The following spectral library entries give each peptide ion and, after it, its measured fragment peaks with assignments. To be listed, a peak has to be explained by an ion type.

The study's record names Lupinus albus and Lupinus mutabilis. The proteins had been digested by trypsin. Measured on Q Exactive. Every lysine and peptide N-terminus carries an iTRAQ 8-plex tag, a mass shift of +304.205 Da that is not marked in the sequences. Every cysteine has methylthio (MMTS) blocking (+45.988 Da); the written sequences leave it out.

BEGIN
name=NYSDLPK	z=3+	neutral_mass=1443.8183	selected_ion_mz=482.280
(274.69, 0.60) y2++;
(305.21, 0.16) whole tag;
(391.26, 0.02) a1;
(419.25, 0.56) b1;
(451.32, 0.64) y1;
(548.37, 0.72) y2;
(582.32, 0.15) b2;
(669.35, 0.07) b3;
(776.48, 0.03) y4;
(784.38, 1.00) b4;
(869.47, 0.03) a5;
(897.46, 0.07) b5
END
Confidence: 0.99

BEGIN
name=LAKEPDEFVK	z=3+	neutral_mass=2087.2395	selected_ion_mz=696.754
(305.21, 0.40) whole tag;
(418.30, 0.40) b1;
(451.32, 1.00) y1;
(461.32, 0.11) b3++;
(525.84, 0.38) b4++;
(550.39, 0.13) y2;
(565.36, 0.50) b5-H2O++;
(631.88, 0.31) b6++;
(769.94, 0.18) b8++;
(826.50, 0.15) y4;
(835.98, 0.16) y9++;
(1038.58, 0.23) y6
END
Confidence: 0.99

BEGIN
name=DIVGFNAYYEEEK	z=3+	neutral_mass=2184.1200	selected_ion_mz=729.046
(136.08, 1.00) imm. Y;
(305.21, 0.32) whole tag;
(420.24, 0.21) b1;
(451.32, 0.97) y1;
(533.33, 0.16) b2;
(580.36, 0.18) y2;
(632.39, 0.24) b3;
(689.41, 0.20) b4;
(709.41, 0.17) y3;
(836.48, 0.12) b5;
(838.45, 0.17) y4;
(950.52, 0.15) b6;
(1001.51, 0.21) y5;
(1021.56, 0.44) b7;
(1184.63, 0.12) b8
END
Confidence: 0.99

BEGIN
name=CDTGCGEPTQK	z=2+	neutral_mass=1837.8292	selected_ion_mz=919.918
(305.21, 0.54) whole tag;
(451.32, 0.85) y1;
(454.21, 0.25) b1;
(569.23, 0.92) b2;
(579.37, 0.14) y2;
(670.28, 0.18) b3;
(727.30, 0.20) b4;
(777.48, 0.81) y4;
(910.92, 0.22) parent-H2O++;
(933.32, 0.19) b6;
(1034.37, 0.18) a7;
(1062.36, 1.00) b7;
(1270.61, 0.25) y9;
(1388.51, 0.18) b10
END
Confidence: 0.99